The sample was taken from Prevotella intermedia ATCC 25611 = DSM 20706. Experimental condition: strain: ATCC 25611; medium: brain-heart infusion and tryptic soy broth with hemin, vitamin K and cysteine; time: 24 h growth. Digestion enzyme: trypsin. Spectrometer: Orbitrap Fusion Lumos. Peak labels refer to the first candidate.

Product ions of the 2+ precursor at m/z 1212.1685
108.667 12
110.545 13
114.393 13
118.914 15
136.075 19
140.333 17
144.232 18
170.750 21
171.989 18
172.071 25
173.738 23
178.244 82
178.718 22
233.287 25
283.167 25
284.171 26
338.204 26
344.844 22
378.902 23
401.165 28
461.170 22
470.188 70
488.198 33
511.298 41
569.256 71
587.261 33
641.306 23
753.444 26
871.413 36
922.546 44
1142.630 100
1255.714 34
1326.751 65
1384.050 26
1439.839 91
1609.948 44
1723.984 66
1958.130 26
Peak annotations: 284.171 [y2 +HK], 511.298 [y5 +GVA], 922.546 [y9], 1142.630 [y11 +GY], 1255.714 [y12 +L], 1326.751 [y13 +A], 1439.839 [y14 +I], 1609.948 [y16 +GI], 1723.984 [y17 +N], 401.165 [b4], 488.198 [b5 +S], 587.261 [b6 +V], 871.413 [b9 +ING], 470.188 [b5-H2O], 569.256 [b6-H2O], 172.071 [internal-NG], 136.075 [imm(Y)]
Likeliest peptide: DVEGSVINGIIALGYGLLQGVAHK (confidence 0.99)
Formula: C109H179N29O33
Error: +0.2 ppm
Share of listed intensity explained: 62%
Cleavages seen: 13 of 23
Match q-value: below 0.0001
Observed mass: 2422.322 Da
Stretches of unproven order: D1-G4, G14-Y15, G16-Q19, G20-A22, H23-K24